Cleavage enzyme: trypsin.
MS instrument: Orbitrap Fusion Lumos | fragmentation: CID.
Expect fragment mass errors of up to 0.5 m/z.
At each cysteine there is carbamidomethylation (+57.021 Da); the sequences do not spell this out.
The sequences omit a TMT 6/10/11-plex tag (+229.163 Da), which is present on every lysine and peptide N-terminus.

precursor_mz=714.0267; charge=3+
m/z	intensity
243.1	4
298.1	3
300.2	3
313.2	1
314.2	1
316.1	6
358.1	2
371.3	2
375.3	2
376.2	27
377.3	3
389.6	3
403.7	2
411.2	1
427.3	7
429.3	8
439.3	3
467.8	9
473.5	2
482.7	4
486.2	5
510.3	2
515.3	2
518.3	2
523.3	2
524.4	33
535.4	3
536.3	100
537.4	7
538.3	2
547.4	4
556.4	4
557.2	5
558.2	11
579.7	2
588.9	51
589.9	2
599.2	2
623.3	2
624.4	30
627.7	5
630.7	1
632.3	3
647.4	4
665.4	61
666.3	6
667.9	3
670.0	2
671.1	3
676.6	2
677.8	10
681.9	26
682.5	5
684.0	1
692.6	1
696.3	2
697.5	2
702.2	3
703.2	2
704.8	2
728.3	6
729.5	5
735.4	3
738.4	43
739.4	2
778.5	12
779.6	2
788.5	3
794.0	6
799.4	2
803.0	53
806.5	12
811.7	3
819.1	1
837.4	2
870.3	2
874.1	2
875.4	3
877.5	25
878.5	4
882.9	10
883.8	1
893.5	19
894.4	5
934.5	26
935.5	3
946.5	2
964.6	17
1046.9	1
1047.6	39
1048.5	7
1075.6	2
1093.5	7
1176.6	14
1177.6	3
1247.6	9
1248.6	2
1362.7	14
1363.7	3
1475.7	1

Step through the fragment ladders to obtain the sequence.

In neutral form, the 3+ precursor at m/z 714.0267 has a mass of 2139.058 Da.

Starting from water plus a proton (19.018), the y series reads from the C-terminus:
y1 376.2: +357.2 = K(+229.16)
y2 536.3: +160.1 = C(+57.02)
y3 665.4: +129.1 = E
y4 778.5: +113.1 = L/I
y5 893.5: +115.0 = D
y6 964.6: +71.1 = A
y7 1093.5: +128.9 = E
Intact peptide (MH+) less the final y ion: 1046.6 = a gap (residues unknown)

The b series is read from the N-terminus and starts from a proton (1.007):
b? 735.4: +734.4 = a gap (residues unknown)
b? 806.5: +71.1 = A
b? 877.5: +71.0 = A
b? 934.5: +57.0 = G
b? 1047.6: +113.1 = L/I
b? 1176.6: +129.0 = E
b? 1247.6: +71.0 = A
b? 1362.7: +115.1 = D
b? 1475.7: +113.0 = L/I
Interval from the last b ion to the full peptide (MH+ less H2O): 646.4 = a gap (residues unknown)

What the steps support is <gap 734.4>AAGLEADLECK; they leave the rest open. Mass does not tell L from I, so L stands for either.

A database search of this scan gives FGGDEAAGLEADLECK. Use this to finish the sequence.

(+229.16)-FGGDE accounts for the 734.4 gap (calc. 734.344).
Total: 2139.056 Da calculated, 2139.058 Da from the precursor.

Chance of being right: 99%
Identified fragments: 376.2 [y1], 467.8 [b8^2+], 482.7 [y6^2+], 518.3 [y2-H2O], 524.4 [b9^2+], 536.3 [y2], 537.4 [y2 M+1], 547.4 [y7^2+], 588.9 [b10^2+], 624.4 [b11^2+], 632.3 [y9^2+], 647.4 [y3-H2O], 665.4 [y3], 666.3 [y3 M+1], 667.9 [y10^2+], 681.9 [b12^2+], 735.4 [b5], 738.4 [b13^2+], 778.5 [y4], 779.6 [y4 M+1], 794.0 [b14-H2O^2+], 803.0 [b14^2+], 806.5 [b6], 875.4 [y5-H2O], 877.5 [b7], 878.5 [b7 M+1], 882.9 [b15^2+ or y15^2+], 893.5 [y5], 894.4 [y5 M+1], 934.5 [b8], 935.5 [b8 M+1], 946.5 [y6-H2O], 964.6 [y6], 1047.6 [b9], 1048.5 [b9 M+1], 1075.6 [y7-H2O], 1093.5 [y7], 1176.6 [b10], 1177.6 [b10 M+1], 1247.6 [b11], 1248.6 [b11 M+1], 1362.7 [b12], 1363.7 [b12 M+1], 1475.7 [b13]